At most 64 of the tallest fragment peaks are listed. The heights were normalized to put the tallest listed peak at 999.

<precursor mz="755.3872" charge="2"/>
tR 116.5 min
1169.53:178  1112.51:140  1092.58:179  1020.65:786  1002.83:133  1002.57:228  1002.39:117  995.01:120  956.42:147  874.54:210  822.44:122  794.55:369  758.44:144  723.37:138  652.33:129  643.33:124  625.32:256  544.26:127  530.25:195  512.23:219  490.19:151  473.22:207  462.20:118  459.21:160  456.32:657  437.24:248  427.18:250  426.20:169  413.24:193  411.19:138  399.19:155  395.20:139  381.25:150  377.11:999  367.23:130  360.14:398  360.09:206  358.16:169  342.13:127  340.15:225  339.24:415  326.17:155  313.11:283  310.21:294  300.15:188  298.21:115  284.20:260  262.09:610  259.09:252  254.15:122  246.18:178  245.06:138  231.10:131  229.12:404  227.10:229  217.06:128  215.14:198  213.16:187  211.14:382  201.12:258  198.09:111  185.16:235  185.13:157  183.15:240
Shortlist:
1. QSDLMIVAGTVTM(ox)K | very likely
Mods: oxidation on M13 | Calculated monoisotopic mass: 1508.7579 Da | Bond coverage: 4 of 13 | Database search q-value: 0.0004 | Protein: NADH-quinone oxidoreductase subunit B (nuoB, Q8KEC2) | Protein positions: 67-80 | Measured neutral mass: 1508.760 Da | Residues whose order the peaks leave open: Q1-I6, G9-V11, T12-K14
What each peak is:
y3 395.20
y6 652.33
y7 723.37
y8 822.44
y8-CH4SO 758.44
y10-CH4SO 1002.57
b2-H2O 198.09
b3-H2O 313.11
b4-H2O 426.20
b4-NH3 427.18

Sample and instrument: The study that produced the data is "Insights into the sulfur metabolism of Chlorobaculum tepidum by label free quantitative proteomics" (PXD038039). Sample organism: Chlorobaculum tepidum TLS. Sample conditions: material: whole cell lysate; time: 40 hours post incubation. Digest: trypsin. Ions fragmented via HCD.